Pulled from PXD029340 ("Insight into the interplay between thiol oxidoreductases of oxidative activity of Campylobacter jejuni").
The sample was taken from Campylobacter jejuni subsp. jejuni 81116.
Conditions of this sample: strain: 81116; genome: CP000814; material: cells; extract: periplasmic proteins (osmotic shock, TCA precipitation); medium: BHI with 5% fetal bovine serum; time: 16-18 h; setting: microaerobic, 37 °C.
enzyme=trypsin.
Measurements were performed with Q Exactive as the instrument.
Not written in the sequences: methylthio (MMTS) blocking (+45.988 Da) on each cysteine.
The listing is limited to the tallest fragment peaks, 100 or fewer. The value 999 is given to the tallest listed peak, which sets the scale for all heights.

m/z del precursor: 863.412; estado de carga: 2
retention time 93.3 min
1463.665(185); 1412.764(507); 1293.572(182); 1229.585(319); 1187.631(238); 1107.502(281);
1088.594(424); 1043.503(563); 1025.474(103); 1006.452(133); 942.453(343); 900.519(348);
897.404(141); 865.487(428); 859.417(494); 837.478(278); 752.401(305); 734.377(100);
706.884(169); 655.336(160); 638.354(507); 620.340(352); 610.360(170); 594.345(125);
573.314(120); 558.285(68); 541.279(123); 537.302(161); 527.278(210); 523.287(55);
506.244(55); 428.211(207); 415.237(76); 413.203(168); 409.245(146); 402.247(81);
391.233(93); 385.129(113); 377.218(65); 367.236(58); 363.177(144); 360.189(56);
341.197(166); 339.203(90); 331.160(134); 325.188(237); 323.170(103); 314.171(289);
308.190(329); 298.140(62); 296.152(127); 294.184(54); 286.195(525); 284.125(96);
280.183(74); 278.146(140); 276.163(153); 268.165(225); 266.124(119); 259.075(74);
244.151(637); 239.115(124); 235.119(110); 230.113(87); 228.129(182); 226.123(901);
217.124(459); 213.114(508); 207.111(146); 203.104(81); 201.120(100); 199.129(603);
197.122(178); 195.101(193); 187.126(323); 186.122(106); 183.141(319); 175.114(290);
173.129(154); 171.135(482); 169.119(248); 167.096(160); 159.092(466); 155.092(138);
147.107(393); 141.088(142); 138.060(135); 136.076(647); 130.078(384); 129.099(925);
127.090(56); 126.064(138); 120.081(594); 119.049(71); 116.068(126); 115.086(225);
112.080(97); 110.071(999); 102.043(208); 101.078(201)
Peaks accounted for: y2 at 276.163; y4 at 541.279; y5 at 655.336; y7 at 859.417; y8 at 1006.452; y9 at 1107.502; y10 at 1293.572; y8-CH4SO at 942.453; y9-CH4SO at 1043.503; y10-CH4SO at 1229.585; b3-H2O at 268.165; b4-H2O at 415.237; immonium H at 110.071; immonium F at 120.081; immonium W at 159.092
Candidate peptides:
#1 VVSFWTM(+15.99)GFNQHTR - 0.99
Molecular formula: C78H112N22O21S; Calculated mass: 1724.8093 Da; Intensity explained: 21%; Source protein: Periplasmic nitrate reductase (napA, A8FLJ3); Location: 411-424; Organism: Campylobacter jejuni; Order taken from the database: V1-F4, G8-F9, Q11-H12, T13-R14